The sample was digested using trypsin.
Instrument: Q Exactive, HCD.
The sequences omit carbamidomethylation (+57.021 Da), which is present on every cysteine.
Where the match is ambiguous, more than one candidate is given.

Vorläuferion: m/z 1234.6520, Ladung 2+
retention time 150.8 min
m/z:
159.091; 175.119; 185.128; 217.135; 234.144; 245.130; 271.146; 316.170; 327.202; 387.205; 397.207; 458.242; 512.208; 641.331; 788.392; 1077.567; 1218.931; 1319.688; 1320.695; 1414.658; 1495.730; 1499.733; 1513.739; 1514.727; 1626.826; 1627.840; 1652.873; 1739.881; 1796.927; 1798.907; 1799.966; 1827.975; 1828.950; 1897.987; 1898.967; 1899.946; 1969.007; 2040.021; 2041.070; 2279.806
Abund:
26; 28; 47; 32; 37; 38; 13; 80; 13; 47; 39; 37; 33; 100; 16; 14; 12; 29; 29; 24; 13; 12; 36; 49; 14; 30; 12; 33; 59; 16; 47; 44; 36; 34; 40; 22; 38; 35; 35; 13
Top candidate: IAMLAATGLIVQDLFTFPFYSK + a sodium ion in place of a proton (+21.982 Da) (site open) [90%]
Precursor neutral mass: 2467.289 Da
Ion assignments:
234.144: y2
397.207: y3
641.331: y5
788.392: y6
1414.658: y11
1513.739: y12
1626.826: y13
1739.881: y14
1796.927: y15
1897.987: y16
1969.007: y17
2040.021: y18
185.128: b2
316.170: b3
1319.688: b13
1827.975: b17
1495.730: y12-H2O
1799.966: a17
217.135: ML-CO internal
245.130: ML internal
387.205: AMLA internal
1320.695: b13 isotope